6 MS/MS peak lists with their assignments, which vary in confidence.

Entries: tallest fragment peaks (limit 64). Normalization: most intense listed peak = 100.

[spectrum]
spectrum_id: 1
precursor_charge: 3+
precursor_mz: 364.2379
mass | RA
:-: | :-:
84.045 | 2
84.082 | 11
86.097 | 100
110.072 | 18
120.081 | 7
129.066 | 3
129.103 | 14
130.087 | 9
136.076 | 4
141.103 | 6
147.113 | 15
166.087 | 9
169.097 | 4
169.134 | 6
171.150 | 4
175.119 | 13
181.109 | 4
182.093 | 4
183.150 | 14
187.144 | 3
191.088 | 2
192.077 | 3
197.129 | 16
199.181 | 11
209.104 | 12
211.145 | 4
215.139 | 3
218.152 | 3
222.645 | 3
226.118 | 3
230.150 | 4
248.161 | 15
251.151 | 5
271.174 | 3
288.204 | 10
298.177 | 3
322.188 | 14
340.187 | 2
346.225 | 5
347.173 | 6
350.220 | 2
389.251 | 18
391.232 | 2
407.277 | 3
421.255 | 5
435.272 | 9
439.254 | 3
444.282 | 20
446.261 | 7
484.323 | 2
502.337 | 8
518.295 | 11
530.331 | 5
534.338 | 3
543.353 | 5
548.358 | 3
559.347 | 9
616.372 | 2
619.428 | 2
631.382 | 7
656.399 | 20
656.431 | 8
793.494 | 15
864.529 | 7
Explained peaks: immonium L/I (86.097), y4 (444.282), immonium H (110.072), internal-VP (197.129), y1 (147.113), y2 (248.161), y7 (793.494), y1-H2O (129.103), internal-IAH (322.188), internal-AH (209.104), a2 (199.181), immonium K-NH3 (84.082), b4 (435.272), y1-NH3 (130.087), y6 (656.431), y8 (864.529), internal-VP-CO (169.134), y5 (543.353), internal-HL (251.151), internal-AHLV (421.255), y2-H2O (230.150), internal-AH-CO (181.109), internal-PVT (298.177), b5 (548.358), a4 (407.277), y4(2+) (222.645), internal-HLV (350.220)
What it could be:
  LIAHLVPVTK: 99%
Formula: C52H91N13O12; Precursor error: +0.8 ppm; Cleavages seen: 7 of 9; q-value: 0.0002; Protein match: Tyrocidine synthase 3 (tycC3, A0ABY3YY77); Protein positions: 2964-2973; Protein's organism: Streptomyces rimosus

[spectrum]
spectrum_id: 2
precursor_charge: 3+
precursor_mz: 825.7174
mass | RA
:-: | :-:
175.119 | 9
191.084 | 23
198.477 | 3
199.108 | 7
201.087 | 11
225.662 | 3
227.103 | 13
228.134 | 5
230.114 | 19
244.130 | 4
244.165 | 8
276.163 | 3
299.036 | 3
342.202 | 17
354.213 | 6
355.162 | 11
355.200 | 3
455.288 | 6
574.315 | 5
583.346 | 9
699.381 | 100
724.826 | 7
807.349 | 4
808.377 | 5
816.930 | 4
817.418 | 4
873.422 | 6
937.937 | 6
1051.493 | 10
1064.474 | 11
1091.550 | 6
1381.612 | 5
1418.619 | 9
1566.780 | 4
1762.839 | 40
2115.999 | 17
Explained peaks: y6 (699.381), y16 (1762.839), b3 (230.114), internal-EP (227.103), internal-AE (201.087), internal-PEQ (355.162), y1 (175.119), internal-EP-CO (199.108)
What it could be:
  SAAEPEQPVADDDQSHVPPQTTR: 60%

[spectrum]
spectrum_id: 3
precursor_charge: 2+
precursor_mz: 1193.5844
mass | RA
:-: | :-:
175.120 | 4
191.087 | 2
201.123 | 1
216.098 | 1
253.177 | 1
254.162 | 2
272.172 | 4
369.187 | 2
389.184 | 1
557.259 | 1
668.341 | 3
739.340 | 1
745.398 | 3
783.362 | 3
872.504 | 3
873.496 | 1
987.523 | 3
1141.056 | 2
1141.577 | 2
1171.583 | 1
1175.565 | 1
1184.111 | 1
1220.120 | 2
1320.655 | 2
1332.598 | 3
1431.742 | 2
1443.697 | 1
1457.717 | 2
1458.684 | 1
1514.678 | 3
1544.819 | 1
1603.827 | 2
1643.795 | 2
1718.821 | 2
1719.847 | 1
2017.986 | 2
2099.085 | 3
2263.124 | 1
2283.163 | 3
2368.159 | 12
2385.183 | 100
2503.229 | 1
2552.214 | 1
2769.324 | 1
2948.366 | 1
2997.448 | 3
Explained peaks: y1 (175.120), y10 (987.523), b7 (783.362), b6 (668.341), y9 (872.504), b14 (1514.678), y16 (1603.827), y20 (2017.986), b3 (369.187), b2 (254.162), y17 (1718.821)
What it could be:
  RPDAIDDVAVMTDDVGGAQLATR: 90%
Formula: C98H164N30O37S; Precursor error: -2.2 ppm; Cleavages seen: 7 of 22; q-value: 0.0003; Protein match: Catabolite control protein A (ccpA1, A0ABY3Z1D7); Protein positions: 150-172; Protein's organism: Streptomyces rimosus

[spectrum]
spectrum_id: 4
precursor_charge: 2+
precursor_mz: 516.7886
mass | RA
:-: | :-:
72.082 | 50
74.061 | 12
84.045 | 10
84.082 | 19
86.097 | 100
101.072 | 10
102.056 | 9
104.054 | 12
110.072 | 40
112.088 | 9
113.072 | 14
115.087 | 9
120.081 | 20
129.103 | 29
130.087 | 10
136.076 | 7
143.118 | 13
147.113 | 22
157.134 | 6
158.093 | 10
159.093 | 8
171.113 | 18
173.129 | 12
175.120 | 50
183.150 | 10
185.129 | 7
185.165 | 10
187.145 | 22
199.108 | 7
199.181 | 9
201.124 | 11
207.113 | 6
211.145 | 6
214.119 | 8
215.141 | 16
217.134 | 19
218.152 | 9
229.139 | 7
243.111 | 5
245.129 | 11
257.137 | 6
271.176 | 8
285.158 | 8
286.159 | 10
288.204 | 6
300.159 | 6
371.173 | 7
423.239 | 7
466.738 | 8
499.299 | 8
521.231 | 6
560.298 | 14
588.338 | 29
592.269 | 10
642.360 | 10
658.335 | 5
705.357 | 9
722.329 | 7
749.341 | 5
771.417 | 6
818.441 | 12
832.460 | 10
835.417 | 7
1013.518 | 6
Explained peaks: immonium L/I (86.097), y1 (175.120), a2 (187.145), b2 (215.141), a1 (74.061), y8 (818.441), y1-NH3 (158.093), y6 (592.269), y7 (705.357), immonium R-NH3 (112.088), y5 (521.231)
What it could be:
  TLLLASDSGR: 99%
Formula: C43H77N13O16; Precursor error: +1.5 ppm; Cleavages seen: 5 of 9; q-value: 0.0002; Protein match: Glycine betaine transport ATP-binding protein OpuAA (opuAA3, A0ABY3ZD69); Protein positions: 374-383; Protein's organism: Streptomyces rimosus

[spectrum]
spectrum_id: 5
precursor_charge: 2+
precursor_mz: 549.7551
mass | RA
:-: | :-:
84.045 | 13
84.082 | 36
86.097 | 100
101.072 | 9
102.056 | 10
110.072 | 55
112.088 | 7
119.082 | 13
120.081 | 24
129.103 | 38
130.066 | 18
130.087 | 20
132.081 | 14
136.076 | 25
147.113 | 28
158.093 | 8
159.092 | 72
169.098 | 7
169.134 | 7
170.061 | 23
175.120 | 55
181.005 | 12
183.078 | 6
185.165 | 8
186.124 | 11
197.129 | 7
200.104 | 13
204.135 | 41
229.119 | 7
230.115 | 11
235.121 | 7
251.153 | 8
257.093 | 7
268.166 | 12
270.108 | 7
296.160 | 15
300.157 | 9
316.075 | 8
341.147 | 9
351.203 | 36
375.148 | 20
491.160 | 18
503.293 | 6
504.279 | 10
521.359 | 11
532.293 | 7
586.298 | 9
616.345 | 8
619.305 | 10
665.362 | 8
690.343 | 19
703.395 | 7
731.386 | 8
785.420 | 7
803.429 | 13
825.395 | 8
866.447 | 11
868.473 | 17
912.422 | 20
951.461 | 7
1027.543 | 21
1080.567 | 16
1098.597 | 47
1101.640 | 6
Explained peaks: immonium W (159.092), y2 (204.135), y1-H2O (129.103), y3 (351.203), immonium K-NH3 (84.082), y1 (147.113), immonium F (120.081), y1-NH3 (130.087), y8 (912.422), y2-H2O (186.124), y6 (665.362), y7 (825.395)
What it could be:
  WSC(cam)NTVFGK: 99%
Formula: C49H71N13O14S; Precursor error: -0.7 ppm; Cleavages seen: 6 of 8; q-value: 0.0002; Protein match: Penicillin-binding protein A (pbpA3, A0ABY3Z368); Protein positions: 277-285; Protein's organism: Streptomyces rimosus

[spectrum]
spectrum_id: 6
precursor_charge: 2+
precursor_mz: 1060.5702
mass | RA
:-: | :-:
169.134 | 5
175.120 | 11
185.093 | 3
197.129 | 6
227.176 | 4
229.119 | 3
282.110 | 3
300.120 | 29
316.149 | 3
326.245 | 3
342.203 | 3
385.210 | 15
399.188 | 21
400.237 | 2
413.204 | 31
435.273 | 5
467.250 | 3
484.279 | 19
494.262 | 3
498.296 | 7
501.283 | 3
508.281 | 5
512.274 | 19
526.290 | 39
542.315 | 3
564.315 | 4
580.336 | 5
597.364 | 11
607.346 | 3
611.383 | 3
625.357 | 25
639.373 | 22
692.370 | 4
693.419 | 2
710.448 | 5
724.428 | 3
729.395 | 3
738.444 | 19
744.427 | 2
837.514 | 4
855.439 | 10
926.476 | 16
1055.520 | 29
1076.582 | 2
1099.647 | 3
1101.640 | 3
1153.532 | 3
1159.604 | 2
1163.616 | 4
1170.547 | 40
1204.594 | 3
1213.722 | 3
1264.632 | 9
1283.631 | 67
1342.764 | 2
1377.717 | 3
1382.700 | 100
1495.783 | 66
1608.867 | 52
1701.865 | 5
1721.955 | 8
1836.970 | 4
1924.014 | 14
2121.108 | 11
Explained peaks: y11 (1382.700), y10 (1283.631), y12 (1495.783), y13 (1608.867), y9 (1170.547), internal-PSDIL (526.290), internal-PSDI (413.204), internal-PSD (300.120), y8 (1055.520), b6 (625.357), internal-PSDILI (639.373), b4 (399.188), b5 (512.274), a5 (484.279), b7 (738.444), y7 (926.476), y16 (1924.014), a6 (597.364), y1 (175.120), y6 (855.439), y14 (1721.955), b2 (197.129), a2 (169.134), y3 (435.273), a7 (710.448), y5 (692.370), y15 (1836.970), internal-IL (227.176), b8 (837.514), y4 (564.315), internal-PSD-H2O (282.110), internal-SDI (316.149), b6-H2O (607.346), internal-DIL (342.203), internal-LIV (326.245), internal-PS (185.093), internal-DI (229.119), b5-H2O (494.262)
What it could be:
  VPSDILIVLDEAYQEFIR: 99%
Formula: C98H154N22O30; Precursor error: +2.7 ppm; Cleavages seen: 15 of 17; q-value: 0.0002; Protein match: Aromatic amino acid aminotransferase (pat1, A0ABY3Z2F3); Protein positions: 181-198; Protein's organism: Streptomyces rimosus

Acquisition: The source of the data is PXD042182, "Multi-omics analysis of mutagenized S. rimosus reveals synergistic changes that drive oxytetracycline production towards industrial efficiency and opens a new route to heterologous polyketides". The material is from Streptomyces rimosus subsp. rimosus. Proteins were cut into peptides with trypsin. MS used: Q Exactive HF. Note that fragments of known charge are reported as if singly charged.